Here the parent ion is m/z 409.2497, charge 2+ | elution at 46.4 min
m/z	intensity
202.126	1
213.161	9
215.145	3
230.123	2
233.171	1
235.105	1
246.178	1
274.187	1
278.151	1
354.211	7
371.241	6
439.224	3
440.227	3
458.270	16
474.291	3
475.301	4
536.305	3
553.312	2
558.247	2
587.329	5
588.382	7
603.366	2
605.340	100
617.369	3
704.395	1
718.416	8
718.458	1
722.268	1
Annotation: 274.187 [y2]; 371.241 [y3]; 458.270 [y4]; 605.340 [y5]; 718.416 [y6]; 213.161 [b2]; 354.211 [y3-NH3]; 587.329 [y5-H2O]; 235.105 [int(FS)]
Best candidate: VLFSPVR, 99%
Mods: none
Elemental formula: C39H64N10O9
Theoretical neutral mass: 816.4858 Da
Precursor mass error: -1.1 ppm
Share of listed intensity explained: 76%
Bonds covered: 5 of 6
Neutral mass: 816.485 Da
Order taken from the database: V6-R7

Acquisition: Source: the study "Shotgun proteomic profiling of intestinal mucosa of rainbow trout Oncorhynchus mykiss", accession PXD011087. The sample was taken from Oncorhynchus mykiss. Experimental condition: material: posterior intestinal mucosa; treatment: Yersinia ruckeri biotype 1 (CSF007-82) bath exposure; time: 3 days post exposure; extract: FASP tryptic digest. Proteins were digested with trypsin. The peptides were measured on TripleTOF 5600.